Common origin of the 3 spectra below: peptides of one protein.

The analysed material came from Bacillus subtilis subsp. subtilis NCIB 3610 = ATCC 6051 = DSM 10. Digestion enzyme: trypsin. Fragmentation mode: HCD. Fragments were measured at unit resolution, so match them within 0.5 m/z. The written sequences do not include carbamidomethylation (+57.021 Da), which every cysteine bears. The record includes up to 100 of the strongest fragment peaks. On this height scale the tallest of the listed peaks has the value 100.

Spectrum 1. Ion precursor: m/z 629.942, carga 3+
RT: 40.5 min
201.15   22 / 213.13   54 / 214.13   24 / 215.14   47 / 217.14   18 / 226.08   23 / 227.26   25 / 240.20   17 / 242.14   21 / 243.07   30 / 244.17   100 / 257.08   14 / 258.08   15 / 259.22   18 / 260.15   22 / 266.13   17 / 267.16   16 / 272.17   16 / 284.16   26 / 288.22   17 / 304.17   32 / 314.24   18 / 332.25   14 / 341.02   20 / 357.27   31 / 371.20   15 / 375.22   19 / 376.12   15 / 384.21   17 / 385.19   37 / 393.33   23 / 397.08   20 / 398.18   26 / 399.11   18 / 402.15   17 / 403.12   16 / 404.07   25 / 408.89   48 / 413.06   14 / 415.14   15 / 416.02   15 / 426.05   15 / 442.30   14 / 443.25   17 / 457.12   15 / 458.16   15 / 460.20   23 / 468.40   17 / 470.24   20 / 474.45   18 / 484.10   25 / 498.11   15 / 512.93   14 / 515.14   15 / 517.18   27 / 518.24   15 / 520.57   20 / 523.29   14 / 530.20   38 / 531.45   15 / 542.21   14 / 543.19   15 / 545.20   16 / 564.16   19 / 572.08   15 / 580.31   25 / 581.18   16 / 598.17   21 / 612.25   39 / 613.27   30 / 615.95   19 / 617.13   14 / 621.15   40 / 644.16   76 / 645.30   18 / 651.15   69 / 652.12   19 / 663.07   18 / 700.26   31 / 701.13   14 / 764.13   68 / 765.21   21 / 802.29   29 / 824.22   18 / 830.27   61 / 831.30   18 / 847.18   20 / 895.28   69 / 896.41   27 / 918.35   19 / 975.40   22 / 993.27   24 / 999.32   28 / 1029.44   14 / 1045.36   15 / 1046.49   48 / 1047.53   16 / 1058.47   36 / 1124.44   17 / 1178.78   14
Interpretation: RSGNDNWYMLSMEER - 0.99
Fragment annotation: 226.08: b2-H2O, 244.17: b2, 304.17: y2, 397.08: b4-H2O, 415.14: b4 or y3-H2O, 530.20: b5, 564.16: y4, 644.16: b6, 645.30: b6 iso1, 651.15: y5, 652.12: y5 iso1, 764.13: y6, 765.21: y6 iso1, 830.27: b7, 831.30: b7 iso1, 895.28: y7, 896.41: y7 iso1, 993.27: b8, 1058.47: y8, 1124.44: b9

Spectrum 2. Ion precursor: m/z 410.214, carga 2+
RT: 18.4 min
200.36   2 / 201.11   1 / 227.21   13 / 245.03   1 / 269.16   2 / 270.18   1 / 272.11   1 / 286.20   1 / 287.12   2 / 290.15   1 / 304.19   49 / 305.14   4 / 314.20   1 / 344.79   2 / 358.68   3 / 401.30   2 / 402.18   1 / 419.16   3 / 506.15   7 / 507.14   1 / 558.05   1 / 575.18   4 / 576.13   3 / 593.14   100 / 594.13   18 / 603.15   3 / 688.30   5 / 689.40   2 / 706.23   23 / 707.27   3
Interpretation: LLSSDER - 0.99
Fragment annotation: 227.21: b2, 287.12: y2-NH3, 304.19: y2, 419.16: y3, 506.15: y4, 507.14: y4 iso1, 575.18: y5-H2O, 593.14: y5, 594.13: y5 iso1, 688.30: y6-H2O, 689.40: y6-H2O iso1, 706.23: y6, 707.27: y6 iso1

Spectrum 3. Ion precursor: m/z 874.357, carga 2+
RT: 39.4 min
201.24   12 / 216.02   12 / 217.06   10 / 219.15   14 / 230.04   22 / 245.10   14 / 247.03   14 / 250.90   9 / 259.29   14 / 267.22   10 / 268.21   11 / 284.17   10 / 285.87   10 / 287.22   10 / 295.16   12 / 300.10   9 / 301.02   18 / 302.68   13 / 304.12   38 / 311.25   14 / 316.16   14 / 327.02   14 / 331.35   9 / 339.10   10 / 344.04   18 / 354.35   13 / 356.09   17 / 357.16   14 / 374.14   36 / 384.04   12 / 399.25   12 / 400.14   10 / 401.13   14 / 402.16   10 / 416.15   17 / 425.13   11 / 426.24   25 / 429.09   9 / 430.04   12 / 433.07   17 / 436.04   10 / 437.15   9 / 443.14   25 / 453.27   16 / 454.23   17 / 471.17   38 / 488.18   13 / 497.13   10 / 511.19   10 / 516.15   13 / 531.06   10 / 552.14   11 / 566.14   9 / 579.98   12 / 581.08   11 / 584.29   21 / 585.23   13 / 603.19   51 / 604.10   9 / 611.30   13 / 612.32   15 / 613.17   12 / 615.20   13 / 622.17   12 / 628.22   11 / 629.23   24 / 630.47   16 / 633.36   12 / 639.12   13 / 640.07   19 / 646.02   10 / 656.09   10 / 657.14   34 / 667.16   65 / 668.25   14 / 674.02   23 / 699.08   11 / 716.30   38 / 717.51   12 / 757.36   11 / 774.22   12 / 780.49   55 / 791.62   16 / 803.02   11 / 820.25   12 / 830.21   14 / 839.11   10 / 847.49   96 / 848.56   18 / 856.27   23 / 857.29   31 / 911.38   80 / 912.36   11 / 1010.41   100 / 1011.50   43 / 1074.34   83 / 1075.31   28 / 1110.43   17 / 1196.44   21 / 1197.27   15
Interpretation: SGNDNWYMLSM[+15.9949]EER - 0.99
Fragment annotation: 304.12: y2, 356.09: b4-H2O, 374.14: b4, 416.15: y3-NH3, 433.07: y3, 471.17: b5-NH3, 488.18: b5, 656.09: b6-H2O, 657.14: b6-NH3, 667.16: y5, 668.25: y5 iso1, 674.02: b6, 780.49: y6, 820.25: b7-NH3, 911.38: y7, 912.36: y7 iso1, 1074.34: y8, 1075.31: y8 iso1

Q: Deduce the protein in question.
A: Coproheme decarboxylase (chdC, P39645).

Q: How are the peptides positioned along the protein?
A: LLSSDER (33-39), RSGNDNWYMLSMEER (156-170), SGNDNWYMLSMEER (157-170).

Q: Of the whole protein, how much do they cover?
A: The coverage comes to 22 of 254 residues, or 9%.